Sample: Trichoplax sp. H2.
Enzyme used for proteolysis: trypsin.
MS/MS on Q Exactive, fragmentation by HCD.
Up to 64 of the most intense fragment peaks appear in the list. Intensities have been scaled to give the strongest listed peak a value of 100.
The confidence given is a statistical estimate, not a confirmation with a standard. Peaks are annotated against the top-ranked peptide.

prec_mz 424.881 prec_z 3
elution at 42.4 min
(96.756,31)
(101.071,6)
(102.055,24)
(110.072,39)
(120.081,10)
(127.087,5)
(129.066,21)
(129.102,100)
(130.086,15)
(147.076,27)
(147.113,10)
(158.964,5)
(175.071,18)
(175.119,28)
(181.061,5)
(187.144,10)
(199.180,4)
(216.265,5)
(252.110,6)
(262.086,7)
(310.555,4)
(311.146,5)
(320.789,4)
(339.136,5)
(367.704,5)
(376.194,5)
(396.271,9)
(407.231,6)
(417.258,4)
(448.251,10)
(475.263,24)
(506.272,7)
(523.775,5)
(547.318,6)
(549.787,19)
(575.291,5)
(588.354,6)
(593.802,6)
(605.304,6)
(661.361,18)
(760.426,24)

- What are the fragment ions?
  immonium H at 110.072, a2 at 147.076, b2 at 175.071, y1 at 175.119, internal-GGH at 252.110, y4 at 448.251, y10++ at 506.272, y5 at 547.318, y11++ at 549.787, y6 at 661.361, y7 at 760.426

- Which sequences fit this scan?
  1. SSSGGHVNVSSVR, 0.99

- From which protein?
  Uncharacterized protein (TRIADDRAFT_53339, B3RNY7, Trichoplax adhaerens), residues 4 to 16.